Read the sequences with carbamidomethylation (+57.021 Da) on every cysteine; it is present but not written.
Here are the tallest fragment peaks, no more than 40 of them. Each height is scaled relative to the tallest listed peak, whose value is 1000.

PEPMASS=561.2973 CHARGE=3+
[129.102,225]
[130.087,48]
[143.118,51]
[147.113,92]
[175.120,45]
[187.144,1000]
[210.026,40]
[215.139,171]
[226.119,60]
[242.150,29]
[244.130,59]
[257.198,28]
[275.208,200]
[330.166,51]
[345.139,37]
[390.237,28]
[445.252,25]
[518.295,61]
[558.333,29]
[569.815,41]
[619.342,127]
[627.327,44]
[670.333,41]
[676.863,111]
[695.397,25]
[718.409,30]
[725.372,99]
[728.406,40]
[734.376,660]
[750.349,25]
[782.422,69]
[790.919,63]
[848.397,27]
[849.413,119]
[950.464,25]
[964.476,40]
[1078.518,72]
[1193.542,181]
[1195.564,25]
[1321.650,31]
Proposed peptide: TLDVDRYTVTGADKK (prob. 99%)
Chemical formula: C72H120N20O26
Calculated mass: 1680.8683 Da
Mass error: +1.1 ppm
Matched intensity: 77%
Bonds covered: 11 of 14
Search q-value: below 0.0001
Species: Frankia alni
Residues whose order the peaks leave open: R6-T8, G11-A12
Identified fragments: [(147.113, "y1"), (275.208, "y2"), (390.237, "y3"), (518.295, "y5"), (619.342, "y6"), (718.409, "y7"), (569.815, "y10^2"), (627.327, "y11^2"), (676.863, "y12^2"), (734.376, "y13^2"), (790.919, "y14^2"), (215.139, "b2"), (330.166, "b3"), (964.476, "b8"), (129.102, "y1-18"), (130.087, "y1-17"), (257.198, "y2-18"), (725.372, "y13-18^2"), (187.144, "a2"), (244.130, "int. DK"), (345.139, "int. TGAD")]

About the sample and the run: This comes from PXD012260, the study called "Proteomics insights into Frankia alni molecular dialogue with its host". The biological source of the sample is Frankia alni ACN14a. Sample conditions: strain: ACN14a. Digested with trypsin. The mass spectrometer used for acquisition was Q Exactive.